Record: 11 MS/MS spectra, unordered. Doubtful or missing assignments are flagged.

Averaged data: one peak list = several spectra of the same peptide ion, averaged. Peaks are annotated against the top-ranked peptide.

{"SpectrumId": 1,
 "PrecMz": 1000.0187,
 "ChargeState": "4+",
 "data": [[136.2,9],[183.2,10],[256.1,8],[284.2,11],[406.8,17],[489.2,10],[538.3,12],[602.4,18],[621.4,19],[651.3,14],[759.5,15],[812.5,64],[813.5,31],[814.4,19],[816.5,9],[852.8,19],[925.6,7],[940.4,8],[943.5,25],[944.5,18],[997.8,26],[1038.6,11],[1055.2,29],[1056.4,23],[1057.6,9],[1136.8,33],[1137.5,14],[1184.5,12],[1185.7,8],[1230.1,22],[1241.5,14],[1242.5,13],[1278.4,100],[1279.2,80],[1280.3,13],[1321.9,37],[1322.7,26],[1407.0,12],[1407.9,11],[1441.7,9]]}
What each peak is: immonium Y at 136.2, y2-H2O at 256.1, y8 2+ at 406.8, y5 at 489.2, b5 at 538.3, y6 at 602.4, b11 2+ at 621.4, b6 at 651.3, y8 at 812.5, y8 isotope at 813.5, y22 3+ at 852.8, y9 at 925.6, y17 2+ at 940.4, b8 at 943.5, y10 at 1038.6, y20 2+ or y11-NH3 at 1136.8, b10 at 1184.5, b10 isotope at 1185.7, y21 2+ at 1230.1, b11 at 1241.5, b11 isotope at 1242.5, y22 2+ at 1278.4, y23 2+ at 1321.9, y25 2+ at 1407.0, b13 at 1441.7
Match: TALHDLYELQGLSPWYDN[Deamidated]LC[Carbamidomethyl]RPVTDLLPIIASGVR [fairly high]; alternatively TALHDLYELQ[Deamidated]GLSPWYDNLC[Carbamidomethyl]RPVTDLLPIIASGVR [very low]
The site of the modification is ambiguous.
Modified residues: deamidation on N18 and carbamidomethylation on C20
Theoretical neutral mass: 3996.0455 Da
Explained intensity: 63%

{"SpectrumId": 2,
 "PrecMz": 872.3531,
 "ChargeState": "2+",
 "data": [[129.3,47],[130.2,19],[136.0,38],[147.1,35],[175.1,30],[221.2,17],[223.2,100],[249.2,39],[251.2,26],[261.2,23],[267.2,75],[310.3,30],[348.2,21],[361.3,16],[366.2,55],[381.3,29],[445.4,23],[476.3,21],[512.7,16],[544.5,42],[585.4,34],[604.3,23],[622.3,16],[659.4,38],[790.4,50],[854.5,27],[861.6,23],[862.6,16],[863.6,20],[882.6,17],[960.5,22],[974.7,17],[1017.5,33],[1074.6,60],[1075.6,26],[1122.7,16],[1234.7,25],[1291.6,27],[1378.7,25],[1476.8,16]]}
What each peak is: y1-H2O at 129.3, immonium Y at 136.0, y1 at 147.1, a2 at 223.2, b2 at 251.2, y2 at 310.3, b3-H2O at 348.2, b3 at 366.2, y3 at 381.3, y4 at 544.5, y5 at 659.4, y6 at 790.4, precursor-H2O 2+ at 863.6, y8 at 960.5, y9 at 1017.5, y10 at 1074.6, y10 isotope at 1075.6, y11 at 1234.7, y12 at 1291.6, y13 at 1378.7
Match: SYN[Deamidated]SGC[Carbamidomethyl]GGGLMDYAYK [high]
Modified residues: deamidation on N3 and carbamidomethylation on C6
Theoretical neutral mass: 1742.6916 Da
Explained intensity: 61%

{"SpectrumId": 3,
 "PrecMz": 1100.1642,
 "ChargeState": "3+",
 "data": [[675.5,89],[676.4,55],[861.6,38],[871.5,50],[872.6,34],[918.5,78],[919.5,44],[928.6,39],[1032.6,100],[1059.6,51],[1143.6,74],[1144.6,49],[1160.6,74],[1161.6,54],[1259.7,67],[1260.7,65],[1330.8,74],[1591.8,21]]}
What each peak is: y7 at 675.5, y8 at 861.6, b8 at 871.5, b8 isotope at 872.6, y9 at 918.5, y9 isotope at 919.5, b9 at 928.6, y10 at 1032.6, b10 at 1059.6, y11-NH3 at 1143.6, y11-NH3 isotope at 1144.6, y11 at 1160.6, y11 isotope at 1161.6, y12 at 1259.7, y12 isotope at 1260.7, y13 at 1330.8
Match: VADVAHFMGMSEEDATNYAVQNGWSLDAAAK [fairly high]
Modified residues: none
Theoretical neutral mass: 3297.4707 Da
Explained intensity: 93%

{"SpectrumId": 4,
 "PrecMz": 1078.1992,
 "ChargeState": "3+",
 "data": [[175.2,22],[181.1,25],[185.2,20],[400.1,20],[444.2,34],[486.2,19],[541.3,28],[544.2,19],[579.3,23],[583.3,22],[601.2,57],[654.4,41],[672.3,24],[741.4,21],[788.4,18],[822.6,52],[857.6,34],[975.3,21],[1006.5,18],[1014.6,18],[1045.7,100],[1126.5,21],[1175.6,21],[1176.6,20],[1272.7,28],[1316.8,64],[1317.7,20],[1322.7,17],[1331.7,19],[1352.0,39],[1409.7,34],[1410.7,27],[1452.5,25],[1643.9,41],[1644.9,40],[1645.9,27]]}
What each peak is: y4 at 444.2, b6-H2O at 583.3, b6 at 601.2, b7-H2O at 654.4, b7 at 672.3, y7 at 741.4, y15 2+ at 822.6, y16 2+ at 857.6, y28 3+ or y19-NH3 2+ at 1006.5, y19 2+ at 1014.6, y11 at 1175.6, y11 isotope at 1176.6, y24 2+ at 1316.8, y12 at 1322.7, y25 2+ at 1352.0, y13 at 1409.7, y13 isotope at 1410.7, y27 2+ at 1452.5, y15 at 1643.9, y15 isotope at 1644.9
Match: SQLSNAAEQM[Oxidation]Q[Deamidated]VTLAPHSFTAFDLALAEPK [low]; alternatively SQLSNAAEQ[Deamidated]M[Oxidation]QVTLAPHSFTAFDLALAEPK [low]
The site of the modification is ambiguous.

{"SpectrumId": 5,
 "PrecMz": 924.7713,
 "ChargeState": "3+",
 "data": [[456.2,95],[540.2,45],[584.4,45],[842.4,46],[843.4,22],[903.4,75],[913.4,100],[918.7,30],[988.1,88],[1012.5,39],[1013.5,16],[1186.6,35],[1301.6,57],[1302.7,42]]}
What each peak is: y4 at 456.2, y5 at 584.4, y7 at 842.4, y7 isotope at 843.4, y8 at 913.4, precursor-H2O 3+ at 918.7, y18 2+ at 988.1, y9 at 1012.5, y9 isotope at 1013.5, y11 at 1186.6, y12 at 1301.6, y12 isotope at 1302.7
Match: [Acetyl]-SKPADQQ[Deamidated]PSDM[Oxidation]QVDSSVAEEKPAIR [very low]; alternatively [Acetyl]-SKPADQ[Deamidated]QPSDM[Oxidation]QVDSSVAEEKPAIR [very low]; alternatively [Acetyl]-SKPADQQPSDM[Oxidation]Q[Deamidated]VDSSVAEEKPAIR [very low]
The site of the modification is ambiguous.

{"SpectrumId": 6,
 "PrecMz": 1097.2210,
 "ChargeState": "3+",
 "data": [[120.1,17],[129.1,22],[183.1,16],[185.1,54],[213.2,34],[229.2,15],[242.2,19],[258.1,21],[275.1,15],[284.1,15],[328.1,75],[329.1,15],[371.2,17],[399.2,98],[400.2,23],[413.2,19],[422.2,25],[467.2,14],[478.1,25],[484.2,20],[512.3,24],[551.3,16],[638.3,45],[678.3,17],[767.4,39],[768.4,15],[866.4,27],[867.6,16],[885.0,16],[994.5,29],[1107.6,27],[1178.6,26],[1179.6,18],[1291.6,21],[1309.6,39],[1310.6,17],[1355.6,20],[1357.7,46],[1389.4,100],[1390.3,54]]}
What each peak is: immonium F at 120.1, y1-H2O at 129.1, a2 at 185.1, b2 at 213.2, y2-NH3 at 258.1, y2 at 275.1, b3 at 328.1, a4 at 371.2, b4 at 399.2, b4 isotope at 400.2, y3 at 422.2, a5 at 484.2, b5 at 512.3, y4 at 551.3, y5 at 638.3, y6 at 767.4, y6 isotope at 768.4, y7 at 866.4, y7 isotope at 867.6, y8 at 994.5, y9 at 1107.6, y10 at 1178.6, y10 isotope at 1179.6, y23 2+ or y11-H2O at 1291.6, y11 at 1309.6, y11 isotope at 1310.6, y25 2+ at 1389.4
Match: VIDALPVTAHPM[Oxidation]TQ[Deamidated]FTAGIMALQVESEFQK [fairly high]; alternatively VIDALPVTAHPMTQ[Deamidated]FTAGIM[Oxidation]ALQVESEFQK [very low]
The site of the modification is ambiguous.
Modified residues: oxidation on M12 and deamidation on Q14
Theoretical neutral mass: 3288.6410 Da
Explained intensity: 75%

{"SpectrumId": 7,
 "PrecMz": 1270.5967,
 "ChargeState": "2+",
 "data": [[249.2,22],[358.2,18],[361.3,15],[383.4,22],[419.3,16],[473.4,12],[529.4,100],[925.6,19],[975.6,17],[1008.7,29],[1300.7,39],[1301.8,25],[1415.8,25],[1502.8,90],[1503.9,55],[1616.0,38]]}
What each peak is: b2 at 249.2, y3 at 361.3, b4-H2O at 419.3, y5 at 529.4, b8 at 925.6, y10 at 1008.7, y12 at 1300.7, y12 isotope at 1301.8, y13 at 1415.8, y14 at 1502.8, y14 isotope at 1503.9, y15 at 1616.0
Match: TFTSMDELISDYETGALHPADVK [fairly high]
Modified residues: none
Theoretical neutral mass: 2539.1788 Da
Explained intensity: 87%

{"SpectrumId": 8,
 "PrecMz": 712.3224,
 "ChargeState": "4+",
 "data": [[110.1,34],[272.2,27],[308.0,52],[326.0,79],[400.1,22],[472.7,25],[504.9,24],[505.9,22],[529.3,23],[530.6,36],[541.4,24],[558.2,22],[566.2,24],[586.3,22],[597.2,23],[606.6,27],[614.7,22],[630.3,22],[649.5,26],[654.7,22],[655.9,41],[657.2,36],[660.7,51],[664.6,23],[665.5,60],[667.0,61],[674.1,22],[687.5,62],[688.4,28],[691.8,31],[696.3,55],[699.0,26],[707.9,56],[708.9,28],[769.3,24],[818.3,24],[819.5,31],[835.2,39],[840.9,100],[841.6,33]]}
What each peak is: immonium H at 110.1, y2 at 272.2, b3 at 326.0, y3 at 400.1, y4 at 529.3, y5 at 630.3, b12 2+ at 657.2, y6 at 687.5, y6 isotope at 688.4, y13 2+ at 699.0, precursor-H2O 4+ at 707.9, b14 2+ at 769.3, y7 at 818.3
Match: TSHPTTESNQTQ[Deamidated]HSVM[Oxidation]ASSMGTEKPR [low]; alternatively TSHPTTESN[Deamidated]QTQHSVMASSM[Oxidation]GTEKPR [very low]; alternatively TSHPTTESNQ[Deamidated]TQHSVMASSM[Oxidation]GTEKPR [very low]; alternatively TSHPTTESNQTQ[Deamidated]HSVMASSM[Oxidation]GTEKPR [very low]
The site of the modification is ambiguous.

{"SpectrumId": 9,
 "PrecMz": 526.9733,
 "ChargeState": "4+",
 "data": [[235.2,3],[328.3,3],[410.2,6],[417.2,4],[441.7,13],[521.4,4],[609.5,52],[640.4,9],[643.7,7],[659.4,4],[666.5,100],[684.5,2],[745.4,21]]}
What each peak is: b8 2+ at 441.7, b11 2+ at 609.5, b12 2+ at 666.5
Match: RNEC[Carbamidomethyl]GGAHGYDNAFFSM[Oxidation]R [low]

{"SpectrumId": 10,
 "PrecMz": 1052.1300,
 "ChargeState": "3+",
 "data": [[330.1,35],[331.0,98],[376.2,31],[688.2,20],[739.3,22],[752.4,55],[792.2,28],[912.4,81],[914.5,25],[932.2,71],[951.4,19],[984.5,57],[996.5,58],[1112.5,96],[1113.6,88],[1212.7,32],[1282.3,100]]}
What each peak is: b3 at 331.0, b6-H2O at 688.2, y15-NH3 2+ at 792.2, b16-H2O 2+ at 912.4, y17 2+ or b8-H2O at 932.2, y9 at 984.5, y18 2+ at 996.5, b20-H2O 2+ at 1112.5, y11 at 1212.7, y23 2+ at 1282.3
Match: SENM[Oxidation]IDEDNVQTYGNDTVEASN[Deamidated]SIHQVK [very low]; alternatively SENM[Oxidation]IDEDNVQTYGNDTVEASNSIHQ[Deamidated]VK [very low]; alternatively SENM[Oxidation]IDEDNVQTYGN[Deamidated]DTVEASNSIHQVK [very low]; alternatively SENM[Oxidation]IDEDNVQ[Deamidated]TYGNDTVEASNSIHQVK [very low]
The site of the modification is ambiguous.

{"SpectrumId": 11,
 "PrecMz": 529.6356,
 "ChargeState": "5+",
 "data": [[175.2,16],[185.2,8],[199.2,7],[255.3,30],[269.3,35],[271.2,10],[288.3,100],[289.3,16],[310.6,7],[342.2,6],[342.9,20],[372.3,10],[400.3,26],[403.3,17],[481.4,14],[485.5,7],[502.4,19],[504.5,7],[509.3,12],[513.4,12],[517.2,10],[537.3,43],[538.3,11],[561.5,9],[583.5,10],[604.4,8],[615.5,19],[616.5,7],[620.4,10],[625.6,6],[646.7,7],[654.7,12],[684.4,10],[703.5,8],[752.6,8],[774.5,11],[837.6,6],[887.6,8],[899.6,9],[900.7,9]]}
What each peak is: y1 at 175.2, b4 2+ at 269.3, b2 at 271.2, y2 at 288.3, b5 2+ at 342.9, a3 at 372.3, b3 at 400.3, y3 at 403.3, y4-NH3 at 485.5, y4 at 502.4, a4 at 509.3, b8 2+ at 513.4, b4 at 537.3, b4 isotope at 538.3, y9 2+ at 583.5, y5 at 615.5, y5 isotope at 616.5, y15 3+ or y10-H2O 2+ at 654.7, b5 at 684.4, y16 3+ at 703.5, y6 at 752.6, y7 at 899.6
Match: RNEHM[Oxidation]PEDM[Oxidation]FC[Carbamidomethyl]HEFHLVDLR [high]
Modified residues: oxidation on M5, oxidation on M9 and carbamidomethylation on C11
Theoretical neutral mass: 2643.1417 Da
Explained intensity: 70%

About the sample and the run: Sample from Zea mays. Fragmented using HCD. Fragment tolerance: 0.5 m/z.